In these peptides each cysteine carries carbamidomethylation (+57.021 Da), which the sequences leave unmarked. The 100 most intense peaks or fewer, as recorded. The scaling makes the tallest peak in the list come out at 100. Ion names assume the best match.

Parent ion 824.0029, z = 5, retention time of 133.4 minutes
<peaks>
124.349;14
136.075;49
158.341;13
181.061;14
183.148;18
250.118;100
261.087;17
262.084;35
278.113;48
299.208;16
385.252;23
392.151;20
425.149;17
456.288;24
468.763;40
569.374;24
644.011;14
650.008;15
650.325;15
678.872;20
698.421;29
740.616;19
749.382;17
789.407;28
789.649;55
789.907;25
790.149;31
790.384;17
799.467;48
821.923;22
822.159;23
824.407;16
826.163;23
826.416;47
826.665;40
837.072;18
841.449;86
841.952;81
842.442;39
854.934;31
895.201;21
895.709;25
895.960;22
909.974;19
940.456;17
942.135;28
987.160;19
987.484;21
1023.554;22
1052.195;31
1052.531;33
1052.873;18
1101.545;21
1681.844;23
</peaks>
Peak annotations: 385.252 is y3 +PLR, 456.288 is y4 +A, 569.374 is y5 +L, 698.421 is y6 +E, 799.467 is y7 +T, 468.763 is y8^2+ +H, 1023.554 is y9 +S, 678.872 is y12^2+ +GYL, 841.449 is y15^2+ +PID, 909.974 is y16^2+ +H, 1052.195 is y27^3+, 278.113 is b2 +NY, 392.151 is b3 +N, 261.087 is b2-NH3, 250.118 is a2, 262.084 is int NM(+15.99), 425.149 is int YNM(+15.99), 136.075 is imm. Y, 841.952 is y15^2+ 13C, 1052.531 is y27^3+ 13C, 1052.873 is y27^3+ 13C2
Peptide call: NYNM(+15.99)YIFPVHWQFGQLDQHPIDGYLSHTELAPLR (90%)
Modified residues: oxidation on M4 | Calculated monoisotopic mass: 4114.9788 Da | Precursor mass error: -0.2 ppm | Bonds covered: 13 of 33 | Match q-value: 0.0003 | Protein match: SPARC (SPARC, P09486) | Protein positions: 223-256 | Neutral mass: 4114.978 Da

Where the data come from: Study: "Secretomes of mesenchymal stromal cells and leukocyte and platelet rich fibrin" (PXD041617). Sample organism: Homo sapiens. Sample conditions: material: L-PRF conditioned medium; extract: conditioned medium, 3 kDa ultrafiltration. Digestion protease: trypsin. Instrument = LTQ Orbitrap Elite; fragmentation = HCD.